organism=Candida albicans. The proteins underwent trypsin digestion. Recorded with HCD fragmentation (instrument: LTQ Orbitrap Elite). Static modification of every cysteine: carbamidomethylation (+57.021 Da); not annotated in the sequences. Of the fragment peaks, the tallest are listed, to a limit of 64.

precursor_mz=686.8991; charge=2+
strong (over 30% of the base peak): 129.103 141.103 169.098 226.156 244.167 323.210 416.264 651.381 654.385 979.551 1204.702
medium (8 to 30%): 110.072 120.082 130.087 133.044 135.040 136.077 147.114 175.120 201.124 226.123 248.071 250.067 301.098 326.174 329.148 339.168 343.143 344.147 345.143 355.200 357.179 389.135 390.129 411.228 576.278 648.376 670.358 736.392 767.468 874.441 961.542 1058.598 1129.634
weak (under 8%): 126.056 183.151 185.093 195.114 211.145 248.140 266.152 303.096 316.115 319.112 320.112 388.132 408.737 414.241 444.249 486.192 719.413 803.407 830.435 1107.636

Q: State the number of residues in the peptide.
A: It has 13 residues.

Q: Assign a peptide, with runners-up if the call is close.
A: APPKPDIPIAEPK
Match confidence: 99%
Competing matches: none in contention

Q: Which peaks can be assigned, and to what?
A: 147.114 [y1] | 244.167 [y2] | 444.249 [y4] | 654.385 [y6] | 767.468 [y7] | 979.551 [y9] | 1204.702 [y11] | 651.381 [y12²⁺] | 169.098 [b2] | 266.152 [b3] | 719.413 [b7] | 408.737 [b8²⁺] | 1129.634 [b11] | 129.103 [y1-H2O] | 130.087 [y1-NH3] | 226.156 [y2-H2O] | 355.200 [y3-H2O] | 961.542 [y9-H2O] | 248.140 [b3-H2O] | 141.103 [a2] | 183.151 [internal IP-CO] | 195.114 [internal PP] | 211.145 [internal IP] | 323.210 [internal PPK] | 326.174 [internal PDI] | 411.228 [internal PIAE] | 648.376 [internal PPKPDI]

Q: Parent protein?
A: NAD(P)H quinone oxidoreductase PST2 (PST2, Q59Y37), residues 54 to 66.

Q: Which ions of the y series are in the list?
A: y1, y2, y4, y6, y7, y9, y11 and y12.